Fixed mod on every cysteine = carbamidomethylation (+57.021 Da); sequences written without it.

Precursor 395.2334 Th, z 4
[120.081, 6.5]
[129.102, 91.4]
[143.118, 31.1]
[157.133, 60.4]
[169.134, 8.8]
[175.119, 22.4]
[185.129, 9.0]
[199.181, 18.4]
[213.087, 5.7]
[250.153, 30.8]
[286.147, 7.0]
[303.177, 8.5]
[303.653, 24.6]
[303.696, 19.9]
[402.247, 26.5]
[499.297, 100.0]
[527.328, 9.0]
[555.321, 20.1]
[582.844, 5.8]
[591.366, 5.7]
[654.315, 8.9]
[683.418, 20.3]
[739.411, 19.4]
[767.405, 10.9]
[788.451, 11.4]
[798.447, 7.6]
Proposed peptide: ALPDIRDGLKPVQR
Match probability: 90%
Modifications: none | Precursor mass error: -0.3 ppm | Bonds covered: 6 of 13 | Protein match: DNA topoisomerase 4 subunit A (parC, A0AAX1K3Q6) | Position in protein: 29-42 | Residues the ladder does not order: A1-L2, P3-D4, I5-K10
Interpreted peaks:
[120.081, 6.5] = unknown
[129.102, 91.4] = unknown
[143.118, 31.1] = unknown
[157.133, 60.4] = a2+
[169.134, 8.8] = unknown
[175.119, 22.4] = y1+
[185.129, 9.0] = b2+
[199.181, 18.4] = unknown
[213.087, 5.7] = int PD
[250.153, 30.8] = y4++
[286.147, 7.0] = y2-NH3+
[303.177, 8.5] = y2+
[303.653, 24.6] = unknown
[303.696, 19.9] = unknown
[402.247, 26.5] = y3+
[499.297, 100.0] = y4+
[527.328, 9.0] = unknown
[555.321, 20.1] = unknown
[582.844, 5.8] = y10-NH3++
[591.366, 5.7] = y10++
[654.315, 8.9] = unknown
[683.418, 20.3] = unknown
[739.411, 19.4] = unknown
[767.405, 10.9] = unknown
[788.451, 11.4] = unknown
[798.447, 7.6] = unknown

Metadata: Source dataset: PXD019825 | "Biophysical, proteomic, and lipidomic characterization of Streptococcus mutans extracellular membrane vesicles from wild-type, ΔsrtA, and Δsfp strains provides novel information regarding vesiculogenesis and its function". The sample material stems from Streptococcus mutans serotype C. Recorded for this sample: material: cytoplasmic membrane; medium: Terleckyj defined medium; genotype: wild type. Proteolytic enzyme: trypsin. What were the spectra measured on? Q Exactive HF.